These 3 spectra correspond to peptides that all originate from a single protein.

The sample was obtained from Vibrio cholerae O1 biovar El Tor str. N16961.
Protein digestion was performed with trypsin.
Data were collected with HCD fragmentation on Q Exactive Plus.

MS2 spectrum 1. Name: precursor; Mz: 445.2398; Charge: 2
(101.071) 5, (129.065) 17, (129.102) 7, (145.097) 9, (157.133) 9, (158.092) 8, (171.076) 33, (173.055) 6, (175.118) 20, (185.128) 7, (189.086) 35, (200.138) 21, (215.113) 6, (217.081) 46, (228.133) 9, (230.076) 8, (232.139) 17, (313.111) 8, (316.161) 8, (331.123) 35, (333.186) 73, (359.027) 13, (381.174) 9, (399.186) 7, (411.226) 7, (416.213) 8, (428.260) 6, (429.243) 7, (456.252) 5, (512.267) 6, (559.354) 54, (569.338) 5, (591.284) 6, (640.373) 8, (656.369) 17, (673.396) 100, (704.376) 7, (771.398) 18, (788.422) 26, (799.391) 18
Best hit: TDNLLTGR
Match probability: 0.99
Alternative assignments: none
Assigned peaks: {"y6": 673.396, "y3": 333.186, "y5": 559.354, "b2": 217.081, "b3": 331.123, "a2": 189.086, "y7": 788.422, "int(NL-CO)": 200.138, "y1": 175.118, "y7-NH3": 771.398, "y2": 232.139, "y6-NH3": 656.369, "int(NL)": 228.133, "int(DN)": 230.076, "y1-NH3": 158.092, "y3-NH3": 316.161, "b3-H2O": 313.111, "y4-NH3": 429.243, "y4-H2O": 428.260, "y2-NH3": 215.113}

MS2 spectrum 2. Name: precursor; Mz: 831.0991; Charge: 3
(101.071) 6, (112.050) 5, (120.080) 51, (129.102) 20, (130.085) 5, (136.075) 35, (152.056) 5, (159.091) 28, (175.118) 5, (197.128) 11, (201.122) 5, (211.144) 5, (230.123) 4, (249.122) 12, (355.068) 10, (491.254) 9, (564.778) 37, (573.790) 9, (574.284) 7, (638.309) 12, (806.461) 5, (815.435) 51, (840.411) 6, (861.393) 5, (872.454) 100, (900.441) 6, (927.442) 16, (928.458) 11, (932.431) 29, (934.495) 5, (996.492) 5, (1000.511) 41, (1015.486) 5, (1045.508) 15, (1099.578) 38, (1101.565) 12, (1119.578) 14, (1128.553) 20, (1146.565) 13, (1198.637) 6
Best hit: M[Oxidation]IKIDDEAITFVVQGPVQASASR
Match probability: 0.99
Alternative assignments: none
Assigned peaks: {"y9": 872.454, "y8": 815.435, "immonium F": 120.080, "y10": 1000.511, "y11": 1099.578, "b10-H2O²⁺": 564.778, "b8": 932.431, "b10-H2O": 1128.553, "b9": 1045.508, "b10": 1146.565, "b11-H2O²⁺": 638.309, "int(TF)": 249.122, "b2-CH4SO": 197.128, "y5": 491.254, "b10²⁺": 573.790, "immonium Q": 101.071, "y12": 1198.637, "b7": 861.393, "y1": 175.118}

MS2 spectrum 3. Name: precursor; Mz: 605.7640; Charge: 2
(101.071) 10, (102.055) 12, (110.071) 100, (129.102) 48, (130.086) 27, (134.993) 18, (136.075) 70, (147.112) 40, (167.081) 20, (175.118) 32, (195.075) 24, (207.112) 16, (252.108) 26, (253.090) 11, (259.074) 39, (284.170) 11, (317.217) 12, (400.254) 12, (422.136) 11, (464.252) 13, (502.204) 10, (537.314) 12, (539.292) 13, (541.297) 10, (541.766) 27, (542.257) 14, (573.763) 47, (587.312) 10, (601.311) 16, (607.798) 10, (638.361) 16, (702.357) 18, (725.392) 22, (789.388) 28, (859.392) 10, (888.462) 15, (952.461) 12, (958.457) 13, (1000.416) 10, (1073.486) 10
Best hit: [Gln->pyro-Glu]-QM[Oxidation]YSTHM[Oxidation]GLK
Match probability: 0.99
Alternative assignments: none
Assigned peaks: {"immonium H": 110.071, "immonium Y": 136.075, "y1-H2O": 129.102, "precursor-CH4SO²⁺": 573.763, "y1": 147.112, "b2": 259.074, "y7": 789.388, "y1-NH3": 130.086, "b2-CH4SO": 195.075, "y7-CH4SO": 725.392, "y6": 702.357, "y6-CH4SO": 638.361, "y5": 601.311, "y4": 464.252, "y3": 317.217, "y4-CH4SO": 400.254, "y5-CH4SO": 537.314, "b3": 422.136, "b9-CH4SO": 1000.416, "immonium Q": 101.071}

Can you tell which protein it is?
Lipopolysaccharide synthesis protein WavE (VC_0229, Q9KVB7).

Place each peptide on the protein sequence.
MIKIDDEAITFVVQGPVQASASR (1-23), QMYSTHMGLK (89-98), TDNLLTGR (110-117).

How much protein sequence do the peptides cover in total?
Sequence coverage is 13% (41 of 309 residues).